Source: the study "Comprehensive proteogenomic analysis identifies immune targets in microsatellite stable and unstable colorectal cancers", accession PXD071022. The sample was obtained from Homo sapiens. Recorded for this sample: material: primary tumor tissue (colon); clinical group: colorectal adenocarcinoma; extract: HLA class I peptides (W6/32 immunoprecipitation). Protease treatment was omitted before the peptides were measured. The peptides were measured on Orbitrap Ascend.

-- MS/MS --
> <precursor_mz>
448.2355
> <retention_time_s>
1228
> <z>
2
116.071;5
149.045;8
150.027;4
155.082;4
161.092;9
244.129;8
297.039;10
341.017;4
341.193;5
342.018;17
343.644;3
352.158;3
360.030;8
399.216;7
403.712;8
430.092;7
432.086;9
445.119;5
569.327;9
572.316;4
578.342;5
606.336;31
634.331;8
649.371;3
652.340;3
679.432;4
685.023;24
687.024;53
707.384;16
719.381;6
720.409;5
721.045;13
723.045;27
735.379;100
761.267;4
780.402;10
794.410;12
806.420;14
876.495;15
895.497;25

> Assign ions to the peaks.
y2 (161.09), b3 (341.19), b8(2+) (403.71), a6 (578.34), b6 (606.34), a7 (707.38), b7 (735.38), b8 (806.42)

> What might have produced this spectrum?
1. SRPPAPEAA, probability 0.95